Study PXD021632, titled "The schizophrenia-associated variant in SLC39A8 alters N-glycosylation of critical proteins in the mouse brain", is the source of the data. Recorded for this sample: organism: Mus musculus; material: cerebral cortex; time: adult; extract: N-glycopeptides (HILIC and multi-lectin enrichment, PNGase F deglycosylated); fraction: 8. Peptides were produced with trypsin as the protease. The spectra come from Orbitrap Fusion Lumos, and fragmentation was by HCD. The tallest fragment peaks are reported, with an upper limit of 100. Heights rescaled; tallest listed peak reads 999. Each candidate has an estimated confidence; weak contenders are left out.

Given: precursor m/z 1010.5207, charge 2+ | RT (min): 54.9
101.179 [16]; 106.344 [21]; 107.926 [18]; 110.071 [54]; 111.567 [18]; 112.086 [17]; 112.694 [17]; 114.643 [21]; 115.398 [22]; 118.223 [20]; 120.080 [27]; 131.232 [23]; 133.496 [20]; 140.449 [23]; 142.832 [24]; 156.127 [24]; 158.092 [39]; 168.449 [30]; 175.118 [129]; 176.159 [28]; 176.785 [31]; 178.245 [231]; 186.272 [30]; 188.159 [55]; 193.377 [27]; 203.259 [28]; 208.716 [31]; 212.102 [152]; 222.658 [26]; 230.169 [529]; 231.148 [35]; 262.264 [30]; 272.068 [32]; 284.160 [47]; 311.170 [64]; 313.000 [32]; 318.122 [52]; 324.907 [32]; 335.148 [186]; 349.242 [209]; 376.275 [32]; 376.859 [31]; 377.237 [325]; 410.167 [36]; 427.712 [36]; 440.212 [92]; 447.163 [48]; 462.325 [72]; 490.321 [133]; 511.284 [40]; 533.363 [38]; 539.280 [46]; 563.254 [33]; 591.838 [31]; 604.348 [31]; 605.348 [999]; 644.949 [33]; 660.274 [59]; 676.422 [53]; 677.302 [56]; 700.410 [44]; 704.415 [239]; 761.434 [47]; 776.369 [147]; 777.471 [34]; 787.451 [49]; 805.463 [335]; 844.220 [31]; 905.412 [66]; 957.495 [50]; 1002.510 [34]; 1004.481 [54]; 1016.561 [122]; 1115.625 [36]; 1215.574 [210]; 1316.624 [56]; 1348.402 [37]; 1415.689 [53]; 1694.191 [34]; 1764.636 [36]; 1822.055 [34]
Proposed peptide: [TMT6plex]-FLN[Deamidated]VTPNVEVNVEC[Carbamidomethyl]R, 99%
PTMs: a TMT 6/10/11-plex tag on the N-terminus, deamidation on N3 and carbamidomethylation on C14 | Molecular formula: C85[13C]4H143N22[15N]O28S | Calculated mass: 2019.0298 Da | Mass error: -1.5 ppm | Bond coverage: 12 of 14 | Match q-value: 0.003 | Residues whose order the peaks leave open: P6-N7, V12-E13
Fragment assignments: 175.118 -> y1, 335.148 -> y2, 563.254 -> y4, 677.302 -> y5, 776.369 -> y6, 905.412 -> y7, 1004.481 -> y8, 1215.574 -> y10, 1316.624 -> y11, 1415.689 -> y12, 377.237 -> b1, 490.321 -> b2, 605.348 -> b3, 704.415 -> b4, 805.463 -> b5, 1016.561 -> b7, 1115.625 -> b8, 158.092 -> y1-17, 318.122 -> y2-17, 447.163 -> y3-17, 660.274 -> y5-17, 787.451 -> b5-18, 349.242 -> a1, 462.325 -> a2, 676.422 -> a4, 777.471 -> a5, 212.102 -> internal-PN, 311.170 -> internal-PNV, 440.212 -> internal-PNVE, 539.280 -> internal-PNVEV, 112.086 -> immonium R-17, 120.080 -> immonium F, 230.169 -> whole tag